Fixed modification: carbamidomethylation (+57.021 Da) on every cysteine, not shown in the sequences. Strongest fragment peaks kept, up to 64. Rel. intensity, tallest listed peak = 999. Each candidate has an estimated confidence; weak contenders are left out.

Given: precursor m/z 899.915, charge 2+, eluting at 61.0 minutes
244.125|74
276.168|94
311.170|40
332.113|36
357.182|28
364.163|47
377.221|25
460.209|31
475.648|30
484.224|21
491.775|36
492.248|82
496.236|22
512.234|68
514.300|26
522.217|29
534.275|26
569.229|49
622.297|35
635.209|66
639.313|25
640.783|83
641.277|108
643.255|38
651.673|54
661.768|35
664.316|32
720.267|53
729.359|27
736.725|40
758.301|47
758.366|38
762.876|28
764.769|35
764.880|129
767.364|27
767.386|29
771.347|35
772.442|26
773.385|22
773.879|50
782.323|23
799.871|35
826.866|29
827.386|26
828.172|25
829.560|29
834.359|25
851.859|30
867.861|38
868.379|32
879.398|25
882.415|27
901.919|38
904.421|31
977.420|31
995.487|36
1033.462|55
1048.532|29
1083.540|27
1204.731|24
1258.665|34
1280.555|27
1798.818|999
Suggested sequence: FKDTFQEVYESDYK
ID confidence: very strong
Lower-ranked matches: none found
Molecular formula: C83H115N17O28
Calculated monoisotopic mass: 1797.8097 Da
Intensity explained: 44%
Protein match: Probable isocitrate dehydrogenase [NADP], mitochondrial (idp1, O14254)
Order not fixed by the main ion series: F1-K2, D3-T4, E7-V8, S11-Y13
Annotation:
- p, 1798.818
- y5, 641.277
- b2, 276.168
- b4, 492.248
- y4, 512.234
- b8, 995.487
- b5-NH3, 622.297
- b13++, 826.866
- b6, 767.364
- b7-NH3, 879.398
- b5, 639.313

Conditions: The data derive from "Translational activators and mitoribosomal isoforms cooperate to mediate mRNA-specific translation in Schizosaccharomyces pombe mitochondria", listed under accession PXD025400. Sampled organism(s): Schizosaccharomyces pombe 927. Proteins were cut into peptides with trypsin. MS instrument: timsTOF Pro.